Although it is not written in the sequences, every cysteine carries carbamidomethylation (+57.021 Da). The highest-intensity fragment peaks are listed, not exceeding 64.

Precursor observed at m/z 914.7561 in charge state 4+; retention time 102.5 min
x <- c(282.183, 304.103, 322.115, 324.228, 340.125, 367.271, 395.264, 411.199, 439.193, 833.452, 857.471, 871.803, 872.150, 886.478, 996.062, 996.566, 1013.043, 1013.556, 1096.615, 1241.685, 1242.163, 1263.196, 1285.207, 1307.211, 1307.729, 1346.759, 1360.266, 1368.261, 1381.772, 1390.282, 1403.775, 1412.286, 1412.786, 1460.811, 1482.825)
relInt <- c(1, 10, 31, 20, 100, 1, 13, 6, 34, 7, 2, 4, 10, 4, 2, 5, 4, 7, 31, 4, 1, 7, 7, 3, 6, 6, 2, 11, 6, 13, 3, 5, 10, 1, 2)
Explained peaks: nothing assigned
Match: unidentified
Observed mass: 3654.995 Da

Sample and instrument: Sample species: Arabidopsis thaliana. Sample details: strain: Col-0; material: roots; treatment: naphthyl acetic acid; dose: 5 µM; time: 3 days after treatment (17 days growth); medium: 0.3x Murashige and Skoog, 1% sucrose, liquid; extract: anti-GFP co-immunoprecipitation of crosslinked microsomes. Protease used: trypsin. Data were collected on Q Exactive.